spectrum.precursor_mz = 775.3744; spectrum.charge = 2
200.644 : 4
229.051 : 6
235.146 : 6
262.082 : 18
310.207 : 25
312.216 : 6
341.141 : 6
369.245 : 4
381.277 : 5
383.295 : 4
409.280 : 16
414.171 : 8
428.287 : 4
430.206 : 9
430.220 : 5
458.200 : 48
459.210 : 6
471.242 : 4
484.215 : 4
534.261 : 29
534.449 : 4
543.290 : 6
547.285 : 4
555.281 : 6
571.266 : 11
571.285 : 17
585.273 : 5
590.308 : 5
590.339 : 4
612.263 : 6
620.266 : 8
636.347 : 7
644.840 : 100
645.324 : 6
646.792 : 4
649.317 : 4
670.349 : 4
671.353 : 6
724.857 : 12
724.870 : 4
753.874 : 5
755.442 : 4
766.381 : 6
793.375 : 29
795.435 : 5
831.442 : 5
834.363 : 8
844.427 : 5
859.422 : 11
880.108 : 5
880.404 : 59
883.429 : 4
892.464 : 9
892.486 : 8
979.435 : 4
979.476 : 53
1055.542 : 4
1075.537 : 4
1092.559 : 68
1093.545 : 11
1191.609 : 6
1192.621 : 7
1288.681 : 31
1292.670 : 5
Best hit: TC(cam)PVIVSSTAHYSK [0.99]
Molecular formula: C67H108N18O22S
Mass error: -17.0 ppm
Share of listed intensity explained: 69%
Observed mass: 1548.734 Da
Identified fragments: 644.840 y12++; 1092.559 y10; 880.404 y8; 979.476 y9; 458.200 b4; 1288.681 y12; 534.261 y4; 793.375 y7; 310.207 int(PVI); 262.082 b2; 571.285 b5; 409.280 int(PVIV); 724.857 y13++; 430.206 a4; 1192.621 y11 13C; 766.381 p-H2O++; 1191.609 y11; 543.290 a5; 844.427 b8; 1075.537 y10-NH3; 670.349 b6

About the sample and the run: Sample conditions: organism: Macaca fascicularis; material: sperm. Cleaved with trypsin. Run on timsTOF Pro.